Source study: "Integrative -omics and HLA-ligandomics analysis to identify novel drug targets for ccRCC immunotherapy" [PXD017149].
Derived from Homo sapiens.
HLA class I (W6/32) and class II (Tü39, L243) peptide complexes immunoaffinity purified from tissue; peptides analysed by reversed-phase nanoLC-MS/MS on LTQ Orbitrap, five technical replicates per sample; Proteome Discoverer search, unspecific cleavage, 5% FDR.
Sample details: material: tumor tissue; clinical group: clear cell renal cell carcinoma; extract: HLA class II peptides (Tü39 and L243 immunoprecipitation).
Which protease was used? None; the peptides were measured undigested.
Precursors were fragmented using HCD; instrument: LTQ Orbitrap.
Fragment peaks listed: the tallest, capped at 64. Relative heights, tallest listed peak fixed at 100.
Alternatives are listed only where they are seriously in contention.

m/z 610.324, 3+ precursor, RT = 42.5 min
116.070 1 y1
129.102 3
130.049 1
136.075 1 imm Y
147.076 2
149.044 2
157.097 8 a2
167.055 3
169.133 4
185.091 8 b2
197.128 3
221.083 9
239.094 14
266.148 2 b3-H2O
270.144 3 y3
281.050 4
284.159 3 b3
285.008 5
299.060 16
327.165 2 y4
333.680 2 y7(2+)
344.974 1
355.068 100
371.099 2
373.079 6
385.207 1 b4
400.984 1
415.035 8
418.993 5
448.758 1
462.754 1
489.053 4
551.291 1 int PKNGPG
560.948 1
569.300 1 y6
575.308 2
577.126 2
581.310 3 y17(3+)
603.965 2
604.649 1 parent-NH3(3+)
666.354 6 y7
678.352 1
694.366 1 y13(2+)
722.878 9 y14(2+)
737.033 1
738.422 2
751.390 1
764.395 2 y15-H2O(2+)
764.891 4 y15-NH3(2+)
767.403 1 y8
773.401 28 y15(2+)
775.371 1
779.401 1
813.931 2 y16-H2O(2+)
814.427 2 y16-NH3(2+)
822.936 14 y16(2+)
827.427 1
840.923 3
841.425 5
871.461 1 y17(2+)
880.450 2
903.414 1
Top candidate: SPVTGYRVTTTPKNGPGP
P(correct): 0.99
Modified residues: none | Formula: C80H129N23O26 | Intensity explained: 33% | Bond coverage: 11 of 17 | Protein match: Fibronectin (FN1, P02751) | Residues: 1658-1675 | Species: Homo sapiens | Order taken from the database: Y6-T10, K13-N14, P16-G17